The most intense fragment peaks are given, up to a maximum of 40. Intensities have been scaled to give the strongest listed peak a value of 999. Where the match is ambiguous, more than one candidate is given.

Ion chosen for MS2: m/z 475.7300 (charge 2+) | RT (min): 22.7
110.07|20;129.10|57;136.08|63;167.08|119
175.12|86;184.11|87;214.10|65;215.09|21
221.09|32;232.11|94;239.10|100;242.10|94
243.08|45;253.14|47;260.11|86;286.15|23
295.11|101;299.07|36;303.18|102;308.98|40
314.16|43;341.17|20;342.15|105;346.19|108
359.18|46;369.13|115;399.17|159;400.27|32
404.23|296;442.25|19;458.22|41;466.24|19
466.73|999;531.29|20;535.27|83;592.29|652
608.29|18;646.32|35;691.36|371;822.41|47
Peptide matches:
1) QMVGMTQR, probability 90%
Modified residues: none; Molecular formula: C37H67N13O12S2; Monoisotopic mass: 949.4474 Da; Intensity explained: 75%; Protein match: Kelch-like protein 29 (KLHL29, Q96CT2); Location: 593-600; Protein's organism: Homo sapiens
Ion assignments:
110.07|20 none;129.10|57 none;136.08|63 none;167.08|119 none
175.12|86 y1;184.11|87 none;214.10|65 none;215.09|21 none
221.09|32 none;232.11|94 a2;239.10|100 none;242.10|94 b2-H2O
243.08|45 b2-NH3;253.14|47 none;260.11|86 b2;286.15|23 y2-NH3
295.11|101 none;299.07|36 none;303.18|102 y2;308.98|40 none
314.16|43 none;341.17|20 b3-H2O;342.15|105 b3-NH3;346.19|108 y6 2+
359.18|46 b3;369.13|115 none;399.17|159 b4-NH3;400.27|32 none
404.23|296 y3;442.25|19 none;458.22|41 none;466.24|19 none
466.73|999 precursor-H2O 2+;531.29|20 none;535.27|83 y4;592.29|652 y5
608.29|18 none;646.32|35 none;691.36|371 y6;822.41|47 y7

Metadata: Sample: Homo sapiens. The proteins had been digested by trypsin. The method of fragmentation was HCD.